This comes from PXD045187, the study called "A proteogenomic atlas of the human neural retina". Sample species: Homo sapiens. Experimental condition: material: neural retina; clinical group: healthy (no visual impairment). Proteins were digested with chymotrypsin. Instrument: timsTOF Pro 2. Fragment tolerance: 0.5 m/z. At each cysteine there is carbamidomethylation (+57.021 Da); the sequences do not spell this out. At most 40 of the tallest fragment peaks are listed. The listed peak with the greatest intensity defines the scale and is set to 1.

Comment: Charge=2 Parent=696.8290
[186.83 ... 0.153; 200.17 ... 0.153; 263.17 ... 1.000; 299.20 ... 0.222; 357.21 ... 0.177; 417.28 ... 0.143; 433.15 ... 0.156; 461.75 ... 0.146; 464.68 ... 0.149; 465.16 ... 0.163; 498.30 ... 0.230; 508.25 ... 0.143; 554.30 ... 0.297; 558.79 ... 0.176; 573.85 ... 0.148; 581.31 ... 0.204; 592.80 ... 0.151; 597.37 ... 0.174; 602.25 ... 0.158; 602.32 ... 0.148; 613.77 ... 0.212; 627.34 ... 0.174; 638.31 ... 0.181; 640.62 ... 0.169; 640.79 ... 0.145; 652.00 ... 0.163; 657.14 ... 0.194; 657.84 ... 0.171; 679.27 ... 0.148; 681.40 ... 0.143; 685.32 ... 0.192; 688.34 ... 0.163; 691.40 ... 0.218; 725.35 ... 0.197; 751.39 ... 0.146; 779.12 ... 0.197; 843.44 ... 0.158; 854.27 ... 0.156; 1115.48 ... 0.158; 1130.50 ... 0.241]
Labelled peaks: 263.17 (y2), 638.31 (y6), 299.20 (b3), 498.30 (b5), 627.34 (b6), 1130.50 (b11), 417.28 (y4-NH3), 200.17 (a2)
Call: LNAAQEQFGGNPF
Probability: 0.90
Runners-up: none close
Mods: none
Elemental formula: C62H89N17O20
Calculated monoisotopic mass: 1391.6470 Da
Precursor mass error: -2.5 ppm
Share of listed intensity explained: 30%
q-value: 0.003
Organism: Homo sapiens
Observed mass: 1391.643 Da
Specificity: one end was not made by the enzyme
Order not fixed by the main ion series: L1-A3, A4-Q5, F8-N11, P12-F13